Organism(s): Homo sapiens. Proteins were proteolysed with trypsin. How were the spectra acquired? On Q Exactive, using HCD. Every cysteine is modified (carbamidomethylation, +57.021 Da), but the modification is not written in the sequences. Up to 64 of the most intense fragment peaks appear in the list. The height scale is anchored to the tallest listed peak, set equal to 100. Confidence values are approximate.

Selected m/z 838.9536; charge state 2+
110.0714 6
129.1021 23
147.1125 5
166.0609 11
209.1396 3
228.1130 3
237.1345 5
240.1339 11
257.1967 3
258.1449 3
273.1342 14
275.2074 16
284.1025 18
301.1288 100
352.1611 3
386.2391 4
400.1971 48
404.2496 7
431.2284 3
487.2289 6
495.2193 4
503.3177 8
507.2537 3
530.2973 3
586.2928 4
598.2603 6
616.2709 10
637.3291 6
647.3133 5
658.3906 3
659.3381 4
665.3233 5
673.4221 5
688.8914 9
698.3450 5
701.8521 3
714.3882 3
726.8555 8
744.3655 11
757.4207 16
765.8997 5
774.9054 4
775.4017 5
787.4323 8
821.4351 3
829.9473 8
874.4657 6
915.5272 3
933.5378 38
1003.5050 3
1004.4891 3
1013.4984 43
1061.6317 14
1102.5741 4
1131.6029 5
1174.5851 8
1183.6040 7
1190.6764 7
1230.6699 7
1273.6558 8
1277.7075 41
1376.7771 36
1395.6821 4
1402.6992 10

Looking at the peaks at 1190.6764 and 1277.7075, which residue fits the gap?
The gap amounts to 87.0311; the matching residue is serine (S) at residue mass 87.0320.

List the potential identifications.
YHVSEKPYGIVEKK, 0.99

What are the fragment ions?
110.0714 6 immonium H
129.1021 23 y1-H2O
147.1125 5 y1
166.0609 11 ?
209.1396 3 internal HV-CO
228.1130 3 ?
237.1345 5 internal HV
240.1339 11 internal EK-H2O
257.1967 3 y2-H2O
258.1449 3 internal EK
273.1342 14 a2
275.2074 16 y2
284.1025 18 ?
301.1288 100 b2
352.1611 3 ?
386.2391 4 y3-H2O
400.1971 48 b3
404.2496 7 y3
431.2284 3 internal PYGI
487.2289 6 b4
495.2193 4 ?
503.3177 8 y4
507.2537 3 ?
530.2973 3 internal PYGIV
586.2928 4 ?
598.2603 6 b5-H2O
616.2709 10 b5
637.3291 6 b11^2
647.3133 5 ?
658.3906 3 ?
659.3381 4 internal PYGIVE
665.3233 5 ?
673.4221 5 y6
688.8914 9 y12^2
698.3450 5 ?
701.8521 3 b12^2
714.3882 3 ?
726.8555 8 ?
744.3655 11 b6
757.4207 16 y13^2
765.8997 5 b13^2
774.9054 4 ?
775.4017 5 ?
787.4323 8 ?
821.4351 3 ?
829.9473 8 precursor-H2O^2
874.4657 6 ?
915.5272 3 y8-H2O
933.5378 38 y8
1003.5050 3 ?
1004.4891 3 b8
1013.4984 43 ?
1061.6317 14 y9
1102.5741 4 ?
1131.6029 5 ?
1174.5851 8 b10
1183.6040 7 ?
1190.6764 7 y10
1230.6699 7 ?
1273.6558 8 b11
1277.7075 41 y11
1376.7771 36 y12
1395.6821 4 ?
1402.6992 10 b12

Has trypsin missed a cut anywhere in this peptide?
After K13; 1 in total.

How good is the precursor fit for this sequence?
m/z calculated: 838.9540. Resulting error: -0.4 ppm.